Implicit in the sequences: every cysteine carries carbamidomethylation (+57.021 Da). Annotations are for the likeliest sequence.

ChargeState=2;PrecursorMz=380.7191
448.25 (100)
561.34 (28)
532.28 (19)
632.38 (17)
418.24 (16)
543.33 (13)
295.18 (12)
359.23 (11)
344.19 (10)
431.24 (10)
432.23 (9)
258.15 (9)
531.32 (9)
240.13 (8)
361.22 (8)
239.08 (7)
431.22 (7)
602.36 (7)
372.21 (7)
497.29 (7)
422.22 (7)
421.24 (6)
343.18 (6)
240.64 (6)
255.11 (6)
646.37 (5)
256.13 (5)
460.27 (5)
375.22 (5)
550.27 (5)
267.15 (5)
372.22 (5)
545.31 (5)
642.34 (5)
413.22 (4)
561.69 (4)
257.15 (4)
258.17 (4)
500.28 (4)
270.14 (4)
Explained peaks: 295.18 is b3-H2O, 344.19 is y3-NH3, 361.22 is y3, 372.21 is precursor-NH3++, 431.22 is y4-NH3, 448.25 is y4, 543.33 is y5-H2O, 561.34 is y5, 632.38 is y6
ID: QAISSVR
Estimated confidence: very high
Competing matches: n/a
PTMs: none
Molecular formula: C31H57N11O11
Precursor error: -0.3 ppm
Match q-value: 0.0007
Protein: Large ribosomal subunit protein bL17 (rplQ, B8H4G0)
Position in protein: 65-71

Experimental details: Source organism: Caulobacter vibrioides NA1000. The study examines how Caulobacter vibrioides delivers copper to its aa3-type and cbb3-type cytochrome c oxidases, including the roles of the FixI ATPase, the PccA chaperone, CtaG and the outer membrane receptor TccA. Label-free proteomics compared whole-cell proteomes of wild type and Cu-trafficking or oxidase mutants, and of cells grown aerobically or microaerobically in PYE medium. The protein sample was treated with trypsin for digestion. Which instrument? timsTOF Pro.